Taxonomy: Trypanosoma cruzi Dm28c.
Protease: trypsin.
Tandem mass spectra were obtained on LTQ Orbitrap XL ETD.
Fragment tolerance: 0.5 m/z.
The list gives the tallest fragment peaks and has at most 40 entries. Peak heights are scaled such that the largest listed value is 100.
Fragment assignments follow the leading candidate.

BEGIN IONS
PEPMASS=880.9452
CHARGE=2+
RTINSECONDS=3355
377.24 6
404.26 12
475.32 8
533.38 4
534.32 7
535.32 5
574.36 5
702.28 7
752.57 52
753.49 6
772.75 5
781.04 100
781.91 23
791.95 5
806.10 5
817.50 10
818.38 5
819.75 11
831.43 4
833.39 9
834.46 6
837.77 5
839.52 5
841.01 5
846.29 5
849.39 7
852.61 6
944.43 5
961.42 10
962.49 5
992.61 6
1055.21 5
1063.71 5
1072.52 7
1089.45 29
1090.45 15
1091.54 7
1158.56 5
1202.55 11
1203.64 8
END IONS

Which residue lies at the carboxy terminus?
Lysine (K)

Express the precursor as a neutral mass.
From (m/z − 1.00728) × 2 we get 1759.876 Da.

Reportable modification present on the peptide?
Reportable modification: yes; carbamidomethylation on C14.

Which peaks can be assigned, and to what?
y_3 404.26, y_4 475.32, y_5 574.36, y_6 702.28, y_7 833.39, y_8 961.42, y_9 1089.45, y_10 1202.55, y_13²⁺ 752.57, y_14²⁺ 781.04, y_8-NH3 944.43, y_9-NH3 1072.52, y_7 M+1 834.46, y_8 M+1 962.49, y_9 M+1 1090.45, y_10 M+1 1203.64

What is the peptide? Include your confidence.
* SIGPGFIQQMQVAC(+57.02)PK (prob. 99%)

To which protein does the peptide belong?
Heat shock protein DNAJ (TCDM_08977, V5BFK5), residues 163 to 178.

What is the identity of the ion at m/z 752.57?
Peak at m/z 752.57, assigned y_13²⁺: the last 13 residues (PGFIQQMQVACPK), charge 2+.

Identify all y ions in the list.
y3, y4, y5, y6, y7, y8, y9, y10, y13 and y14.

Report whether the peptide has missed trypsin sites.
None present.